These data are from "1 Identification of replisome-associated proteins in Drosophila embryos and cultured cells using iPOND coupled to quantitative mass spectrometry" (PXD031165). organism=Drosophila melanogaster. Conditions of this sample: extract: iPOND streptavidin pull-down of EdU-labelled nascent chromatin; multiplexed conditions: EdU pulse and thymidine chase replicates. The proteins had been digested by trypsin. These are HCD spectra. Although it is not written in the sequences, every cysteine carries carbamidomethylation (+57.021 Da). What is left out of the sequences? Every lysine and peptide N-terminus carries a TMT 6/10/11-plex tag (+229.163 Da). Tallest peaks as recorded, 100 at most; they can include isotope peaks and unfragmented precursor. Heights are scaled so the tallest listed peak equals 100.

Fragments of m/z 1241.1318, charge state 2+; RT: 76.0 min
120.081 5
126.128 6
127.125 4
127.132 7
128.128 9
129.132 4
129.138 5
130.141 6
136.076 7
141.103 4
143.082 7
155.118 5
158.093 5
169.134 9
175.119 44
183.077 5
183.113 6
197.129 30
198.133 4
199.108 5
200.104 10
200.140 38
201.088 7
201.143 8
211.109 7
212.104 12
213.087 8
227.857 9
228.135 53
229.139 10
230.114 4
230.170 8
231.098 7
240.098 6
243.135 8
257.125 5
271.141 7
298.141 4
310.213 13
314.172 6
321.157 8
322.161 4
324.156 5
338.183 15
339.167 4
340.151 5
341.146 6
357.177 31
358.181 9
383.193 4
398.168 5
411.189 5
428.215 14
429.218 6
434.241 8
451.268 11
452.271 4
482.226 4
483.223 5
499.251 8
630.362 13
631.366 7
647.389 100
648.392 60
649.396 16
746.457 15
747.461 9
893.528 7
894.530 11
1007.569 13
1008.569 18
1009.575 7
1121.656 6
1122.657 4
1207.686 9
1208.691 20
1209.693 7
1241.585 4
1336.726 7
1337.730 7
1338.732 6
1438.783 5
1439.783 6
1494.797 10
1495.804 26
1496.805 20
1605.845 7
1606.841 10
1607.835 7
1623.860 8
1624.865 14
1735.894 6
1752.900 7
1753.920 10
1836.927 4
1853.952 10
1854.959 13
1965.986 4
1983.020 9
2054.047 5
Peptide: EAAQTEQGTESINFVPVIYR, good
Modifications: only the fixed ones
Calculated mass: 2480.2750 Da
Intensity explained: 42%
Backbone bonds with an ion: 10 of 19
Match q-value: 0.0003
Neutral mass: 2480.249 Da
Ion assignments: 175.119: y1 +R, 338.183: y2 +Y, 451.268: y3 +I, 647.389: y5 +PV, 746.457: y6 +V, 893.528: y7 +F, 1007.569: y8 +N, 1207.686: y10 +SI, 1336.726: y11 +E, 1494.797: y13 +GT, 158.093: y1-NH3, 321.157: y2-NH3, 434.241: y3-NH3, 630.362: y5-NH3, 271.141: internal AAQ, 310.213: internal PVI, 120.081: imm F, 136.076: imm Y, 230.170: intact tag, 126.128: reporter, 127.125: reporter, 127.132: reporter, 128.128: reporter, 129.132: reporter, 129.138: reporter, 130.141: reporter, 322.161: y2-NH3 isotope, 452.271: y3 isotope, 631.366: y5-NH3 isotope, 648.392: y5 isotope, 649.396: y5 2nd isotope, 747.461: y6 isotope, 1337.730: y11 isotope, 1338.732: y11 2nd isotope